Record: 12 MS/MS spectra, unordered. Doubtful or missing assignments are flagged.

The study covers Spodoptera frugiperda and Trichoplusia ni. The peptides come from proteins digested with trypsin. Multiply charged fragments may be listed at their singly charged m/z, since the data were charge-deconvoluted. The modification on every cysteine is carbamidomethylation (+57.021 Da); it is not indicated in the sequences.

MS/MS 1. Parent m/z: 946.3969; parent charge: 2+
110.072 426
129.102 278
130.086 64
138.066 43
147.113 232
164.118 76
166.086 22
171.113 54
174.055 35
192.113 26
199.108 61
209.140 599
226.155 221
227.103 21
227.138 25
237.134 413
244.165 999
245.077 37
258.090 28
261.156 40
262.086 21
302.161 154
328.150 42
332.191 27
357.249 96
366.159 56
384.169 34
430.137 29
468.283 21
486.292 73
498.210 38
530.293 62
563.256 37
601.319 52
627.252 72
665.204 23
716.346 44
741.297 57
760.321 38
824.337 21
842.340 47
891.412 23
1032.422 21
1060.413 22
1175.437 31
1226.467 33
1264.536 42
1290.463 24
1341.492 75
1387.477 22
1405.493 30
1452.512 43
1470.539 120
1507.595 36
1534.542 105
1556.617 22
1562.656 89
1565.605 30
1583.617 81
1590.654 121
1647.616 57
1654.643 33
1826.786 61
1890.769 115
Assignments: 129.10 -> y1-H2O | 130.09 -> y1-NH3 | 147.11 -> y1 | 171.11 -> a2 | 199.11 -> b2 | 261.16 -> y2 | 328.15 -> b3 | 332.19 -> y3 | 530.29 -> y5 | 1562.66 -> y14
Sequence: TPEPCGDELSCNPTANK via the M+2 peak
Match confidence: low
Close rivals: TPEPCGDELSCN[Deamidated]PTANK via the M+1 peak [very low]
The extra dalton could be deamidation or an isotope peak.

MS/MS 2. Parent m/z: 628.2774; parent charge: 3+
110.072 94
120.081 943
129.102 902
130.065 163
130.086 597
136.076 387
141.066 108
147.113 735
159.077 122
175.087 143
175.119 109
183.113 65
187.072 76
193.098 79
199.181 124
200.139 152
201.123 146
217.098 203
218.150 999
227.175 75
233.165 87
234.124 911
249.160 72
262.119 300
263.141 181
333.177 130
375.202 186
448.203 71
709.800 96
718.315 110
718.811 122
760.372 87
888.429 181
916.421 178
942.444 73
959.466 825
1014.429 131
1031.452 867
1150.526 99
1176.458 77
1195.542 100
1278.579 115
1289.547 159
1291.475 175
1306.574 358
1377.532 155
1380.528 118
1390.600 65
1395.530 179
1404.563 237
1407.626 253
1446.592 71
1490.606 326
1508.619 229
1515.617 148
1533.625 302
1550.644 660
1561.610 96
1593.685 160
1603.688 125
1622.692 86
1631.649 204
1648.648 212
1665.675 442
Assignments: 120.08 -> immonium F | 129.10 -> y1-H2O | 130.09 -> y1-NH3 | 136.08 -> immonium Y | 147.11 -> y1 | 159.08 -> int DA-CO | 187.07 -> int DA | 199.18 -> int LI-CO | 200.14 -> y2-H2O | 201.12 -> y2-NH3 | 218.15 -> y2 | 227.18 -> int LI | 234.12 -> a2 | 262.12 -> b2 | 263.14 -> int YV | 333.18 -> y3 | 375.20 -> b3 | 448.20 -> y4 | 1014.43 -> b8-NH3 | 1031.45 -> b8 | 1278.58 -> a10 | 1289.55 -> b10-NH3 | 1306.57 -> b10 | 1377.53 -> y11-H2O | 1395.53 -> y11 | 1490.61 -> y12-H2O | 1508.62 -> y12 | 1533.63 -> b12-NH3 | 1550.64 -> b12 | 1603.69 -> y13-H2O | 1648.65 -> b13-NH3 | 1665.68 -> b13
Sequence: NFLIYVQDFQEDDAK and a calcium ion in place of two protons (+37.947 Da), position not fixed by the fragments
Match confidence: high

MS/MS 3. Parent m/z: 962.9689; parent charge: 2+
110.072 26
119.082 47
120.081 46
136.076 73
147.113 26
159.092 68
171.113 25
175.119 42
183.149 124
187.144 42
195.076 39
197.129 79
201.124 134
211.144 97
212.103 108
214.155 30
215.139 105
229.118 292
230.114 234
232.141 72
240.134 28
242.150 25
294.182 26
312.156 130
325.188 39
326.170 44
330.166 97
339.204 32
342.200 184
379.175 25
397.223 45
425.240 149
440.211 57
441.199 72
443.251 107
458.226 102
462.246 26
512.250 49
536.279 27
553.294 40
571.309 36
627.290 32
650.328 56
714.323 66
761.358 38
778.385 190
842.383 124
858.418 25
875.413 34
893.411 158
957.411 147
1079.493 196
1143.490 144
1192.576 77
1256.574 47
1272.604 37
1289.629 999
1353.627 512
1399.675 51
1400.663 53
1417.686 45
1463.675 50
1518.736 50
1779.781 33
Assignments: 120.08 -> immonium F | 159.09 -> immonium W | 175.12 -> y1 | 201.12 -> a2 | 229.12 -> b2 | 232.14 -> y2 | 312.16 -> int DIT-H2O | 330.17 -> int DIT | 339.20 -> int QPL | 342.20 -> b3 | 379.18 -> y3 | 397.22 -> int PLW | 425.24 -> b4-H2O | 443.25 -> b4 | 458.23 -> int DITQ | 462.25 -> y4-CH4SO | 512.25 -> int PLWD | 553.29 -> b5-H2O | 571.31 -> b5 | 627.29 -> y5 | 650.33 -> y6-CH4SO | 714.32 -> y6 | 778.39 -> y7-CH4SO | 842.38 -> y7 | 893.41 -> y8-CH4SO | 957.41 -> y8 | 1079.49 -> y9-CH4SO | 1143.49 -> y9 | 1192.58 -> y10-CH4SO | 1256.57 -> y10 | 1289.63 -> y11-CH4SO | 1353.63 -> y11 | 1417.69 -> y12-CH4SO | 1463.68 -> y12-H2O | 1518.74 -> y13-CH4SO
Sequence: IDITQPLWDQSTFM[Oxidation]GR via the M+1 peak
Match confidence: very high

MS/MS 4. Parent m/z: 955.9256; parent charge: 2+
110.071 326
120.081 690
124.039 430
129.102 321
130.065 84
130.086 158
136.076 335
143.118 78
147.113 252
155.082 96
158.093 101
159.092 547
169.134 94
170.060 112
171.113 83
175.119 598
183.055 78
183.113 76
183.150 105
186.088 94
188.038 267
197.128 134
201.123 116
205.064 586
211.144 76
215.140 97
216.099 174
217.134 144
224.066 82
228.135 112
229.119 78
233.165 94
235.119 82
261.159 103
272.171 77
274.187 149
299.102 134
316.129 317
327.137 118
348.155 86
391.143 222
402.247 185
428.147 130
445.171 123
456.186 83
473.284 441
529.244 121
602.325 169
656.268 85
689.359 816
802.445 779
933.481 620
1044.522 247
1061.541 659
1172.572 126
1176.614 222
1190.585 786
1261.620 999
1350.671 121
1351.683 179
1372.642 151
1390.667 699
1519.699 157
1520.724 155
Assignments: 158.09 -> y1-NH3 | 159.09 -> immonium W | 175.12 -> y1 | 183.11 -> int LS-H2O | 201.12 -> int LS | 205.06 -> b2 | 228.14 -> int QV | 274.19 -> y2 | 316.13 -> int WE | 391.14 -> b3 | 402.25 -> y3 | 445.17 -> int WEE | 456.19 -> b4-CH4SO | 473.28 -> y4 | 602.33 -> y5 | 656.27 -> b6-CH4SO | 689.36 -> y6 | 802.45 -> y7 | 933.48 -> y8 | 1044.52 -> y9-NH3 | 1061.54 -> y9 | 1172.57 -> y10-H2O | 1190.59 -> y10 | 1261.62 -> y11 | 1372.64 -> y12-H2O | 1390.67 -> y12 | 1519.70 -> y13
Sequence: GM[Oxidation]WEEAEQMLSEAQVR via the M+1 peak
Match confidence: very high

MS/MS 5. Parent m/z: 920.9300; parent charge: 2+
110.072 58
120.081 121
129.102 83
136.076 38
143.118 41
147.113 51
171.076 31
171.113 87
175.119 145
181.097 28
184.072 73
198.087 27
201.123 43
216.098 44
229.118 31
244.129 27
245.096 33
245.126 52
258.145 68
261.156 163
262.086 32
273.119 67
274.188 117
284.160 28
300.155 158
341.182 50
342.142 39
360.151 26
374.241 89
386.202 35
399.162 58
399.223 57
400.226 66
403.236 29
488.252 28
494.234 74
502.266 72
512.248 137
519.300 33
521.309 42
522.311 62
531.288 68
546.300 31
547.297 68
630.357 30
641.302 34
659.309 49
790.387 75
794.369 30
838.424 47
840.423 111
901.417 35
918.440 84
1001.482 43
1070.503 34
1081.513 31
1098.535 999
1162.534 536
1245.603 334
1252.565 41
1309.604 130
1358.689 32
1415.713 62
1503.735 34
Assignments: 120.08 -> immonium F | 175.12 -> y1 | 184.07 -> b3-H2O | 198.09 -> int SGA-H2O | 216.10 -> int SGA | 245.13 -> a4 | 258.15 -> int SGL | 273.12 -> b4 | 274.19 -> y2 | 342.14 -> b5-H2O | 360.15 -> b5 | 386.20 -> y3-NH3 | 399.16 -> b6-H2O | 512.25 -> b7-H2O | 531.29 -> y4 | 630.36 -> y5 | 659.31 -> b8-H2O | 790.39 -> y6 | 901.42 -> y7-NH3 | 918.44 -> y7 | 1001.48 -> y8-CH4SO | 1098.54 -> y9-CH4SO | 1162.53 -> y9 | 1245.60 -> y10-CH4SO | 1309.60 -> y10 | 1358.69 -> y11-CH4SO | 1415.71 -> y12-CH4SO
Sequence: GSGASGLFPM[Oxidation]QCVQEVR via the M+2 peak
Match confidence: high
Close rivals: GSGASGLFP[Oxidation]MQCVQEVR via the M+2 peak [very low]
Too few site-determining ions to place the modification firmly.

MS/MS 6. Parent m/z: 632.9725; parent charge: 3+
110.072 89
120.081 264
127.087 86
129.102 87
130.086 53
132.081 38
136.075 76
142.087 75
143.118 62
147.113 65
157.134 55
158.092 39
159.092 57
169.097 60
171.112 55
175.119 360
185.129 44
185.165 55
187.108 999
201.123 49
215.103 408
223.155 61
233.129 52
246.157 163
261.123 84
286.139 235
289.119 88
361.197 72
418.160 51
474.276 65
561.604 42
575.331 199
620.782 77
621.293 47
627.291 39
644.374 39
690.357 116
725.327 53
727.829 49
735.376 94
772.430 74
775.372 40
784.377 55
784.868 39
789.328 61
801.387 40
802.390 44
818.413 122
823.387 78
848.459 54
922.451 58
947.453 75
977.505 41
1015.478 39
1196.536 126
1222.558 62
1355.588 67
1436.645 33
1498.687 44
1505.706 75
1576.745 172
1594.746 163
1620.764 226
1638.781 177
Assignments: 143.12 -> int VA-CO | 157.13 -> int AL-CO | 158.09 -> y1-NH3 | 159.09 -> immonium W | 171.11 -> int VA | 175.12 -> y1 | 185.13 -> int AL | 187.11 -> a2 | 201.12 -> int TV | 215.10 -> b2 | 286.14 -> b3 | 361.20 -> y2 | 474.28 -> y3 | 561.60 -> y14³⁺ | 575.33 -> y4 | 627.29 -> precursor-NH3³⁺ | 690.36 -> y5 | 801.39 -> y6-NH3 | 818.41 -> y6 | 947.45 -> y7 | 1498.69 -> y12 | 1594.75 -> y13-NH3
Sequence: DVALVDTVVEQDTLWR, carrying a calcium ion in place of two protons (+37.947 Da) at an undetermined site
Match confidence: high

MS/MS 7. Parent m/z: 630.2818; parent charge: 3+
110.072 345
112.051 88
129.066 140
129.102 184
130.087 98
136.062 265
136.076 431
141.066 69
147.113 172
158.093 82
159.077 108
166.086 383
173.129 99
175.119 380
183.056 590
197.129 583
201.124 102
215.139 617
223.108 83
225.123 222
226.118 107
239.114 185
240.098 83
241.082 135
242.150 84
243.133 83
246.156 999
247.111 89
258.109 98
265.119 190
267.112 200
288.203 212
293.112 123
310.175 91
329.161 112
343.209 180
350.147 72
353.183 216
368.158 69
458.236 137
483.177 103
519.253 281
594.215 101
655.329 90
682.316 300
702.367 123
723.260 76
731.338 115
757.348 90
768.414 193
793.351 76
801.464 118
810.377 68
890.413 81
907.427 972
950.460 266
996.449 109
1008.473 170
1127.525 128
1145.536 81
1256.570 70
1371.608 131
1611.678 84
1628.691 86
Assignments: 110.07 -> immonium H | 136.08 -> immonium Y | 141.07 -> int GT-H2O | 158.09 -> y1-NH3 | 159.08 -> int GT | 175.12 -> y1 | 215.14 -> a2 | 223.11 -> y4-NH3²⁺ | 225.12 -> b2-H2O | 226.12 -> int PQ | 239.11 -> int HT | 240.10 -> int QE-H2O | 242.15 -> int LQ | 243.13 -> b2 | 246.16 -> y2 | 258.11 -> int QE | 350.15 -> int EHT-H2O | 353.18 -> b3-H2O | 368.16 -> int EHT | 519.25 -> y5 | 682.32 -> y6 | 793.35 -> y7-NH3 | 810.38 -> y7 | 907.43 -> y8 | 1008.47 -> y9 | 1127.53 -> y10-H2O | 1145.54 -> y10 | 1256.57 -> y11-H2O | 1628.69 -> y14-H2O
Sequence: ELQEN[Deamidated]EHTPQYGTDAR
Match confidence: high

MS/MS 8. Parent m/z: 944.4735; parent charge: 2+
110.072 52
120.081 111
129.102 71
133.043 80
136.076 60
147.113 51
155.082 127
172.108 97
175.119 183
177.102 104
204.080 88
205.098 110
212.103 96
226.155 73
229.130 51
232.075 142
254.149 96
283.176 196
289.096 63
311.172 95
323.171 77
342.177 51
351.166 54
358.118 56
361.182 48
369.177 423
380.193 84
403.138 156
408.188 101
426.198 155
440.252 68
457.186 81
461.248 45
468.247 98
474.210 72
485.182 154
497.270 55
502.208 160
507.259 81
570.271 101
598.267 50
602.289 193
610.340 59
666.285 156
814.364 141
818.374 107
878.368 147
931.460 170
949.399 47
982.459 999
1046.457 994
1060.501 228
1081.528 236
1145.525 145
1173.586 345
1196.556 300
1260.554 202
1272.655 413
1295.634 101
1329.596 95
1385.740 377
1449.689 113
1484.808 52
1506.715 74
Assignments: 133.04 -> a1 | 175.12 -> y1 | 204.08 -> a2 | 232.08 -> b2 | 289.10 -> b3 | 342.18 -> int LNN | 403.14 -> b4 | 461.25 -> y4 | 474.21 -> a5 | 485.18 -> b5-NH3 | 502.21 -> b5 | 598.27 -> b6-NH3 | 818.37 -> y7 | 931.46 -> y8 | 1060.50 -> y9 | 1173.59 -> y10 | 1272.66 -> y11 | 1385.74 -> y12 | 1484.81 -> y13
Sequence: CAGNVIVLELNNEQTGR via the M+1 peak
Match confidence: very high

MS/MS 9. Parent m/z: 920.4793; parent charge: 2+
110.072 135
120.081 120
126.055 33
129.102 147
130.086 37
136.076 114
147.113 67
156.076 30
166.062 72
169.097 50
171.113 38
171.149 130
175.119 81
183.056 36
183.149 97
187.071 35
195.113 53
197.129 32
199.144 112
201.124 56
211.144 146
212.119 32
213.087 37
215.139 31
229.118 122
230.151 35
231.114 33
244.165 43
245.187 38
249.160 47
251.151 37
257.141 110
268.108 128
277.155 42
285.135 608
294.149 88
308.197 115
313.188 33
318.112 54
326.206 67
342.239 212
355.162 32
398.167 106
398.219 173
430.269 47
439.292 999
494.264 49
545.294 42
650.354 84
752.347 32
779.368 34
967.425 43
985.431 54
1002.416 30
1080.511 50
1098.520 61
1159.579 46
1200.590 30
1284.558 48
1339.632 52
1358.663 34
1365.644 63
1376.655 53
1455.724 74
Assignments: 110.07 -> immonium H | 120.08 -> immonium F | 231.11 -> b2-H2O | 245.19 -> y2 | 308.20 -> int PPL | 342.24 -> y3 | 439.29 -> y4 | 967.43 -> b9-H2O | 985.43 -> b9 | 1080.51 -> b10-H2O | 1098.52 -> b10
Sequence: FTAPSHENTLTTTPPLL
Match confidence: moderate

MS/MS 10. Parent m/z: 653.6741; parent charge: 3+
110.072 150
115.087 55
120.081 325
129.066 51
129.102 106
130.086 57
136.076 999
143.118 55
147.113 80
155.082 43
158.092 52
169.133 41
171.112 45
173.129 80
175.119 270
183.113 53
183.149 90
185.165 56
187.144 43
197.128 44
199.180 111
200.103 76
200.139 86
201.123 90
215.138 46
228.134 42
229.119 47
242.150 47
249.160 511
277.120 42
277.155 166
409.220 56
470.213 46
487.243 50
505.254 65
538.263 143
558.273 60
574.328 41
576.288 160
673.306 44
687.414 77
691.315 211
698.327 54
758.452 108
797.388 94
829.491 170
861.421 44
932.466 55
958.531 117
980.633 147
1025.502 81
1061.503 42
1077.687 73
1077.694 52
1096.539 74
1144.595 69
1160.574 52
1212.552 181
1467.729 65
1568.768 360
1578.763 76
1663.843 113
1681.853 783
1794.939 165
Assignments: 120.08 -> immonium F | 136.08 -> immonium Y | 158.09 -> y1-NH3 | 173.13 -> int TV-CO | 175.12 -> y1 | 183.11 -> int TV-H2O | 187.14 -> int LT-CO | 197.13 -> int LT-H2O | 201.12 -> int TV | 215.14 -> int LT | 249.16 -> a2 | 277.16 -> b2 | 409.22 -> y3 | 538.26 -> y4 | 1212.55 -> y10 | 1467.73 -> y12 | 1568.77 -> y13 | 1663.84 -> y14-H2O | 1681.85 -> y14 | 1794.94 -> y15
Sequence: YLLTVRPFLSDDEYAR via the M+1 peak
Match confidence: very high

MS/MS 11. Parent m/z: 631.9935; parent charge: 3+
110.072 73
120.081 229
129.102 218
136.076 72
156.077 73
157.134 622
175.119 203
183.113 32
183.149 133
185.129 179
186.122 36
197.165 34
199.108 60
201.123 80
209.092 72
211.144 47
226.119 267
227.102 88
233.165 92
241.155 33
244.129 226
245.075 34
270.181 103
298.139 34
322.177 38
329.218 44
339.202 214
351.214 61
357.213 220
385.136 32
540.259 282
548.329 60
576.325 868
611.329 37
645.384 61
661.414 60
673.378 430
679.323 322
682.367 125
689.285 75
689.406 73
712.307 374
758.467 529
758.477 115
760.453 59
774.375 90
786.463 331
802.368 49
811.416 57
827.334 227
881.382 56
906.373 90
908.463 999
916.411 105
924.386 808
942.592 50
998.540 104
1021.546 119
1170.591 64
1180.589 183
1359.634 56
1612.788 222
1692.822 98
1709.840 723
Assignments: 120.08 -> immonium F | 157.13 -> a2 | 175.12 -> y1 | 185.13 -> b2 | 339.20 -> int QPL | 351.21 -> int PPR | 385.14 -> int PN[Deamidated]GD | 540.26 -> y4 | 576.33 -> int PPRPQ | 673.38 -> int PPRPQP | 689.41 -> int PRPQPL | 712.31 -> y6 | 827.33 -> y7 | 906.37 -> y8-H2O | 924.39 -> y8 | 1359.63 -> y12 | 1612.79 -> y14 | 1692.82 -> y15-NH3 | 1709.84 -> y15
Sequence: ALPPRPQPLPN[Deamidated]GDMFSR
Match confidence: very high

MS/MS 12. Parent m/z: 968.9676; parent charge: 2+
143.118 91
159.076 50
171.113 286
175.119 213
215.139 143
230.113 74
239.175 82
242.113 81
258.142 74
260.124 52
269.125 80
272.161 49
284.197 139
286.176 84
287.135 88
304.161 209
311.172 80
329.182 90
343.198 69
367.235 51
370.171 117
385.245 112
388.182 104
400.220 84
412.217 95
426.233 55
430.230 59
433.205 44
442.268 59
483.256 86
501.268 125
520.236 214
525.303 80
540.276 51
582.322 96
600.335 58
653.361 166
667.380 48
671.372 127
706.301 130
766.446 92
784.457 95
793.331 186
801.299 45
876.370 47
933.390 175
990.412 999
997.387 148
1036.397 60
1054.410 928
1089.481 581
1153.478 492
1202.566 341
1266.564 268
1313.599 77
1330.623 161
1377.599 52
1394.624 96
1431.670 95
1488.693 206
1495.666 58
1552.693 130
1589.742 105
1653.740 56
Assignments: 143.12 -> a2 | 159.08 -> int TG | 171.11 -> b2 | 175.12 -> y1 | 215.14 -> int IT | 230.11 -> int TQ | 242.11 -> int TGT-H2O | 260.12 -> int TGT | 272.16 -> int ITG | 284.20 -> b3 | 286.18 -> int AIT | 287.14 -> y2-NH3 | 304.16 -> y2 | 343.20 -> int TQL | 367.24 -> b4-H2O | 385.25 -> b4 | 388.18 -> int TGTQ | 400.22 -> int GTQL | 433.21 -> y3 | 442.27 -> b5 | 520.24 -> y4 | 525.30 -> b6-H2O | 653.36 -> b7-H2O | 671.37 -> b7 | 706.30 -> y6 | 766.45 -> b8-H2O | 784.46 -> b8 | 793.33 -> y7 | 876.37 -> y8-CH4SO | 933.39 -> y9-CH4SO | 990.41 -> y10-CH4SO | 997.39 -> y9 | 1036.40 -> y10-H2O | 1054.41 -> y10 | 1089.48 -> y11-CH4SO | 1153.48 -> y11 | 1202.57 -> y12-CH4SO | 1266.56 -> y12 | 1330.62 -> y13-CH4SO | 1377.60 -> y13-NH3 | 1394.62 -> y13 | 1431.67 -> y14-CH4SO | 1488.69 -> y15-CH4SO | 1495.67 -> y14 | 1552.69 -> y15 | 1589.74 -> y16-CH4SO | 1653.74 -> y16
Sequence: VAITGTQLVGGM[Oxidation]SGESEER
Match confidence: very high